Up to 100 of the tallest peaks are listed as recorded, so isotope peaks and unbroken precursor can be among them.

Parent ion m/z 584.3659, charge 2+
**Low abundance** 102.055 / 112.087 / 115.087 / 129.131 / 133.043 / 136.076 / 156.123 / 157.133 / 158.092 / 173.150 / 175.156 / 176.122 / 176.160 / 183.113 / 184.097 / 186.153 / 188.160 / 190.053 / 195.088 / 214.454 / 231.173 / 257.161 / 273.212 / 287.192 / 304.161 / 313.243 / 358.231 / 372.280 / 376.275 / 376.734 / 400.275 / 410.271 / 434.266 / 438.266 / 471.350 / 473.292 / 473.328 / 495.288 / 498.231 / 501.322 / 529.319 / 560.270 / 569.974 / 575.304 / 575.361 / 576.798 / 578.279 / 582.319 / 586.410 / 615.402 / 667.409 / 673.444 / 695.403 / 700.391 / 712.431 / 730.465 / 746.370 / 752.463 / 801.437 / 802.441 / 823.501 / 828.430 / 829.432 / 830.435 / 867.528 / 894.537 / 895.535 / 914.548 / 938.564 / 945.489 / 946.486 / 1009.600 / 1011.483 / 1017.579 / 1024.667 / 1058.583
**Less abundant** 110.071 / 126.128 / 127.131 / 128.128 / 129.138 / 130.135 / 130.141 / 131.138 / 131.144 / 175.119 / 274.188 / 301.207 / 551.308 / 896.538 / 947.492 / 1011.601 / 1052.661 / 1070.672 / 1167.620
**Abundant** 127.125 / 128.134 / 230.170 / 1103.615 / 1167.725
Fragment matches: 110.071 imm. H, 126.128 reporter ion, 127.125 reporter ion, 127.131 reporter ion, 128.128 reporter ion, 128.134 reporter ion, 129.131 reporter ion, 129.138 reporter ion, 130.135 reporter ion, 130.141 reporter ion, 131.138 reporter ion, 131.144 reporter ion, 230.170 cleaved tag, 231.173 cleaved tag isotope, 273.212 a1+, 301.207 b1+, 410.271 a2+, 434.266 y6++, 438.266 b2+, 473.328 y2+, 495.288 b3+, 575.361 prec-H2O++, 582.319 b4+, 586.410 y3+, 667.409 a5+, 673.444 y4+, 695.403 b5+, 730.465 y5+, 867.528 y6+, 1024.667 a6+, 1052.661 b6+, 1167.725 prec+
Best match: (+229.16)-AHGSLK(+229.16)P - very strong
Error: -0.4 ppm
Intensity explained: 58%
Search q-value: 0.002
Protein: Protein HTATIP2 (HTATIP2, Q9BUP3)
Location: 236-242
Precursor neutral mass: 1166.717 Da
Order taken from the database: none

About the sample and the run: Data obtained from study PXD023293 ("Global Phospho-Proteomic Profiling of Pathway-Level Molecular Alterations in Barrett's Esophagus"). Species of origin: Homo sapiens. The protease here was trypsin. Mass spectrometer: Q Exactive HF-X. Peaks come from MaxQuant's processed lists, in which most multiply charged fragments are given as 1+.